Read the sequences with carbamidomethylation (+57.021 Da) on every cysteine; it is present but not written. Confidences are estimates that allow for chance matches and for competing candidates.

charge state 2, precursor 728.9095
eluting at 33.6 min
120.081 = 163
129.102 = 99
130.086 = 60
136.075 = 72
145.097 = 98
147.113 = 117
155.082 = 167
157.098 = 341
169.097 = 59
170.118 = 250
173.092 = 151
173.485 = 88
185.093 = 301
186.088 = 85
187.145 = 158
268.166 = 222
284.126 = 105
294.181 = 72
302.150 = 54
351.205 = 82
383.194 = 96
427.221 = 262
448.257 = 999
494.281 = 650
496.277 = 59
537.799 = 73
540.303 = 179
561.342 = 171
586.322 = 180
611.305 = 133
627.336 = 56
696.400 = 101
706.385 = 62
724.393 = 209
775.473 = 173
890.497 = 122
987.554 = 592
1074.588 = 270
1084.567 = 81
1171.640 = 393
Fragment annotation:
147.113,y1 +K
294.181,y2 +F
351.205,y3 +G
448.257,y4 +P
561.342,y5 +L
775.473,y6 +K(hib)
890.497,y7 +D
987.554,y8 +P
494.281,y8(2+)
1074.588,y9 +S
537.799,y9(2+)
1171.640,y10 +P
586.322,y10(2+)
173.092,b2 +AT
129.102,y1-18
130.086,y1-17
155.082,b2-18
268.166,b3-18
496.277,b9-18(2+)
145.097,a2
157.098,internal PS-28
185.093,internal PS
302.150,internal PGF
427.221,internal PDK(hib)
540.303,internal PDK(hib)L
611.305,internal PSPDK(hib)
724.393,internal PSPDK(hib)L
120.081,immonium F
Candidate sequences:
1. ATLPSPDK(hib)LPGFK, 0.90
Calculated monoisotopic mass: 1455.7973 Da; Error: +4.9 ppm; Intensity explained: 84%; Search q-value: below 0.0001; Protein's organism: Mus musculus; Stretches of unproven order: A1-T2

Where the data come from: The biological material was derived from Mus musculus. The protease here was trypsin. Setup: Q Exactive Plus, HCD.